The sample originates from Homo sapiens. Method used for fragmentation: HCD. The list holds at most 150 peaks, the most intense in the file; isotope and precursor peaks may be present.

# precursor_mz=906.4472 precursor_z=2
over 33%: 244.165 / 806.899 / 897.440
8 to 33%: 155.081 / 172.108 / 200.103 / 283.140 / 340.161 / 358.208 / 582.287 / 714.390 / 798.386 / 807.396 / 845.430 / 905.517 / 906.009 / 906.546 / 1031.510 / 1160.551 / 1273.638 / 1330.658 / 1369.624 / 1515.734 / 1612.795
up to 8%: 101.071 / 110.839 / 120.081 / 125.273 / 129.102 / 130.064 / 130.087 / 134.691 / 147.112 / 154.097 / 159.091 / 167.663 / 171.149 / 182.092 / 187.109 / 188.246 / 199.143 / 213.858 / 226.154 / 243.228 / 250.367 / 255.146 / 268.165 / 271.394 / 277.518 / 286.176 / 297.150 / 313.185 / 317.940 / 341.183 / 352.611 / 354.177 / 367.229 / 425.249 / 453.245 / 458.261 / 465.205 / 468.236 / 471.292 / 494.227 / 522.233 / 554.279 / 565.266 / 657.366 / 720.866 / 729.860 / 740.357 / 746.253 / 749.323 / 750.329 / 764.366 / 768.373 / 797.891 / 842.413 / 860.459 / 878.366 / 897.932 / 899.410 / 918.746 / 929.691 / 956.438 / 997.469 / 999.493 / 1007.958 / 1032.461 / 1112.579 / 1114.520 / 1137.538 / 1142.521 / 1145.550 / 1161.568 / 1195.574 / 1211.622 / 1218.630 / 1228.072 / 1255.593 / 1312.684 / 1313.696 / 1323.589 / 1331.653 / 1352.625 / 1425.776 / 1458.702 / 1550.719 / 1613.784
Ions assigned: 657.37 y7, 714.39 y8 +G, 845.43 y9 +M, 1031.51 y10 +W, 1160.55 y11 +E, 1273.64 y12 +L, 1330.66 y13 +G, 1458.70 y14 +Q, 1515.73 y15 +G, 1612.80 y16 +P, 200.10 b2 +QA, 297.15 b3 +P, 354.18 b4 +G, 1142.52 y11-H2O, 182.09 b2-H2O, 465.21 b5-NH3, 522.23 b6-NH3, 764.37 b8-NH3, 1137.54 b11-H2O, 101.07 a1, 172.11 a2, 897.44 parent-H2O 2+, 159.09 immonium W, 1331.65 y13 M+1
Potential peptides:
  QAPGQGLEWMGIINPSGG	0.90
Mods: none
Monoisotopic mass: 1810.8672 Da
Precursor error: +7.0 ppm
Protein's organism: Homo sapiens
Measured neutral mass: 1810.880 Da
Order not fixed by the main ion series: Q1-A2, I12-G18